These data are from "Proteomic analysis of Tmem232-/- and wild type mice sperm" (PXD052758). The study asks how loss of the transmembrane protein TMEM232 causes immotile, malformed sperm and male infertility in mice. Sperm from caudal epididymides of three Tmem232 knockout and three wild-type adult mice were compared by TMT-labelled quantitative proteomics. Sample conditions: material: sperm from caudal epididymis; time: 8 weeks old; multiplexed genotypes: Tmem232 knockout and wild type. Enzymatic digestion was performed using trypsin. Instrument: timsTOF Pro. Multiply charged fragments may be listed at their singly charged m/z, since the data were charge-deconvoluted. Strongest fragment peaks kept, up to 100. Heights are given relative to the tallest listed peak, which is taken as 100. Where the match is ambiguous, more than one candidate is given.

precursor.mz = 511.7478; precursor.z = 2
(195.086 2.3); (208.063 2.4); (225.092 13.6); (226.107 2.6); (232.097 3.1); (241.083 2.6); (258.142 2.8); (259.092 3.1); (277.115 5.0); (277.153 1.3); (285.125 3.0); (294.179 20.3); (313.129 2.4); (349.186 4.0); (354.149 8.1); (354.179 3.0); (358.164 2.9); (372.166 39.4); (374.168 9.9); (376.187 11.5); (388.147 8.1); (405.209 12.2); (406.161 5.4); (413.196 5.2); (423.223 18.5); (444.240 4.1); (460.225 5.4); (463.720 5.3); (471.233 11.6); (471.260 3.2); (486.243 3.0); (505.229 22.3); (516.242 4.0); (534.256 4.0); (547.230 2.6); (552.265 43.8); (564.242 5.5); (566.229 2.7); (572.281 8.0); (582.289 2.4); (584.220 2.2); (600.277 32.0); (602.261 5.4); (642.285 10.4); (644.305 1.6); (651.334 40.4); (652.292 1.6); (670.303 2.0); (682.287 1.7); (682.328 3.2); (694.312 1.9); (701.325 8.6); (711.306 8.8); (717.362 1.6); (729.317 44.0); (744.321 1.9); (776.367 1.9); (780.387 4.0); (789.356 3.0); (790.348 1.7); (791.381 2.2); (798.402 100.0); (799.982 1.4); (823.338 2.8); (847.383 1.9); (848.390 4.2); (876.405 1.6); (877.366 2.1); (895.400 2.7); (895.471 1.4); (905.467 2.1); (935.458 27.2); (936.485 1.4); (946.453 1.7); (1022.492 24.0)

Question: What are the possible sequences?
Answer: SHFVEEFK - 99%

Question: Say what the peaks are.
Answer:
294.179  y2
423.223  y3
552.265  y4
651.334  y5
798.402  y6
935.458  y7
372.166  b3
471.233  b4
600.277  b5
729.317  b6
277.153  y2-NH3
405.209  y3-H2O
534.256  y4-H2O
780.387  y6-H2O
711.306  b6-H2O
572.281  a5
701.325  a6
1022.492  prec
241.083  EE-H2O internal
259.092  EE internal
277.115  EF internal
376.187  FVE internal
388.147  EEF-H2O internal
406.161  EEF internal
505.229  FVEE internal